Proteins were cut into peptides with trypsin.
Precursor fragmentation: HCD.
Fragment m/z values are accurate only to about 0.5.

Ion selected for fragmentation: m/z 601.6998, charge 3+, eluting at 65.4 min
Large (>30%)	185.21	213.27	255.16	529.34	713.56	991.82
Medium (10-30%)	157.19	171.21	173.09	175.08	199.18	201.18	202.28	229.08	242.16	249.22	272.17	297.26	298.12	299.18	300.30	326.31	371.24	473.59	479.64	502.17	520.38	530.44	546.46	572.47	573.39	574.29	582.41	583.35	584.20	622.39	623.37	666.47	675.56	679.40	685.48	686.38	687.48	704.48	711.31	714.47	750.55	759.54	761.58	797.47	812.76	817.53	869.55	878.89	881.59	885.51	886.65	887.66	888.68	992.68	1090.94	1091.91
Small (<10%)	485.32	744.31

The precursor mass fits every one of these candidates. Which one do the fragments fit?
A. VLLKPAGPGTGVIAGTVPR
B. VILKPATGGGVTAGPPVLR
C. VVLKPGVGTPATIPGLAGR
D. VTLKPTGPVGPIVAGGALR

A fits best. Counting the matched b and y ions gives 17 for A, 6 for B, 5 for C and 5 for D.

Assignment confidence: 0.99
Assignments: 157.19 is y(1)-H2O; 175.08 is y(1); 185.21 is a(2); 213.27 is b(2); 255.16 is y(2)-NH3; 272.17 is y(2); 326.31 is b(3); 371.24 is y(3); 529.34 is y(5); 530.44 is y(5) 13C; 582.41 is y(6)-H2O or y(13)-H2O²⁺; 622.39 is b(6); 666.47 is b(15)²⁺ or y(15)-H2O²⁺; 675.56 is y(15)²⁺; 679.40 is b(7); 713.56 is y(7); 714.47 is y(7) 13C; 759.54 is b(8)-NH3; 812.76 is y(8); 869.55 is y(9); 991.82 is b(11); 992.68 is b(11) 13C; 1090.94 is b(12); 1091.91 is b(12) 13C